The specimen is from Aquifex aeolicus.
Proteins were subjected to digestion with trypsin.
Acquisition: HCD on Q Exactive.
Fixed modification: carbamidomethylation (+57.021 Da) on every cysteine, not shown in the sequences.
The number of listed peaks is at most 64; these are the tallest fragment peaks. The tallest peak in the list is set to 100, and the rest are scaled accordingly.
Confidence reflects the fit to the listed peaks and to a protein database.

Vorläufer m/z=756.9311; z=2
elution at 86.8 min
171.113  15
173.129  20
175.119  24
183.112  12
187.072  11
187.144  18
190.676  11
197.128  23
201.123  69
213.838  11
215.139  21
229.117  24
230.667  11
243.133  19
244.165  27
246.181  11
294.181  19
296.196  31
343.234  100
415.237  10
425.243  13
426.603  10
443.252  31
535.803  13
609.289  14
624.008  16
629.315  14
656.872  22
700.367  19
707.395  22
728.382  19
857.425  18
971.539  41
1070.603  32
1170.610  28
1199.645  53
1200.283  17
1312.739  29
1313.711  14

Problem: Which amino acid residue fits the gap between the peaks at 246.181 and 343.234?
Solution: The match is proline (P): gap 97.053, residue mass 97.053.

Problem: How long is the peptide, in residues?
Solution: 13 residues.

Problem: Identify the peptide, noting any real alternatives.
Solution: VTIEVEEEKIPVK
Match probability: 99%
Other candidates: none found

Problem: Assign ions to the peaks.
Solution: 173.129 a2 | 183.112 b2-H2O | 187.144 TI-CO internal | 197.128 PV internal | 201.123 b2 | 215.139 TI internal | 229.117 EV internal | 243.133 IE internal | 246.181 y2 | 296.196 b3-H2O | 343.234 y3 | 425.243 b4-H2O | 443.252 b4 | 535.803 y9²⁺ | 656.872 y11²⁺ | 707.395 y12²⁺ | 971.539 y8 | 1070.603 y9 | 1170.610 b10 | 1199.645 y10 | 1312.739 y11

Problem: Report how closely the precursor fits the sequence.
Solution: Calculated m/z: 756.9296; error: +2.0 ppm.

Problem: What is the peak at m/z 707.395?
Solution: The signal at m/z 707.395 is annotated y12²⁺: the last 12 residues (TIEVEEEKIPVK), charge 2+.